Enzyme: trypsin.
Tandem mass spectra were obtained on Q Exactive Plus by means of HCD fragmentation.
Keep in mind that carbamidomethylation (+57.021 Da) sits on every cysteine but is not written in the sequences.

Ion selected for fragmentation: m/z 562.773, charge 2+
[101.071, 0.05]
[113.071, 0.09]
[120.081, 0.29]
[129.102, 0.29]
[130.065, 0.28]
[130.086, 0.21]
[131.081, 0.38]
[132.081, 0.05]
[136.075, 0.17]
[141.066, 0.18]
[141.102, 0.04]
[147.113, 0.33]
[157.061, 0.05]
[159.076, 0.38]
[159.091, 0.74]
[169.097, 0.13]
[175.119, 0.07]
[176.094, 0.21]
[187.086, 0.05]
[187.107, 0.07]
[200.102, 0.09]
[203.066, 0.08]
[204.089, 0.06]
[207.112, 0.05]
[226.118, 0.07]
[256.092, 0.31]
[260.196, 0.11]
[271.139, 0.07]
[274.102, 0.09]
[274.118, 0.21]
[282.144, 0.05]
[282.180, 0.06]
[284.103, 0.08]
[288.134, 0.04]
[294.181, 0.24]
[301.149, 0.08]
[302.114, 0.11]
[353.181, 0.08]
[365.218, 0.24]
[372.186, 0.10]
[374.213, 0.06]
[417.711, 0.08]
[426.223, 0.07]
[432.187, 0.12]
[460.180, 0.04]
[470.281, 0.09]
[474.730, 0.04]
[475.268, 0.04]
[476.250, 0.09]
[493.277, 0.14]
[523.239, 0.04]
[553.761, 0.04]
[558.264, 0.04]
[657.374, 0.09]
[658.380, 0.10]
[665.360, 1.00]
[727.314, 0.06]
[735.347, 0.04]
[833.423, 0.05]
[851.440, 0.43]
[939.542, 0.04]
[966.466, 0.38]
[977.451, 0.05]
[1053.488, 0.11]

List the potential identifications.
ASDWTAQAFK
Probability correct: 0.99

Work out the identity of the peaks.
* 147.113 = y1+
* 294.181 = y2+
* 365.218 = y3+
* 493.277 = y4+
* 665.360 = y6+
* 851.440 = y7+
* 426.223 = y7++
* 966.466 = y8+
* 1053.488 = y9+
* 159.076 = b2+
* 274.102 = b3+
* 460.180 = b4+
* 129.102 = y1-H2O+
* 130.086 = y1-NH3+
* 475.268 = y4-H2O+
* 476.250 = y4-NH3+
* 833.423 = y7-H2O+
* 417.711 = y7-NH3++
* 474.730 = y8-H2O++
* 141.066 = b2-H2O+
* 256.092 = b3-H2O+
* 131.081 = a2+
* 432.187 = a4+
* 553.761 = precursor-H2O++
* 200.102 = internal AQ
* 203.066 = internal SD
* 271.139 = internal AQA
* 274.118 = internal DW-CO
* 288.134 = internal WT
* 301.149 = internal TAQ
* 302.114 = internal DW
* 372.186 = internal TAQA
* 101.071 = imm(Q)
* 120.081 = imm(F)
* 159.091 = imm(W)

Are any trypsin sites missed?
None were missed.

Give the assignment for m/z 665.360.
m/z 665.360 represents y6+, namely the last 6 residues (TAQAFK), charge 1+.

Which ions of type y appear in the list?
y1, y2, y3, y4, y6, y7, y8 and y9.

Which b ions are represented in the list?
b2, b3 and b4.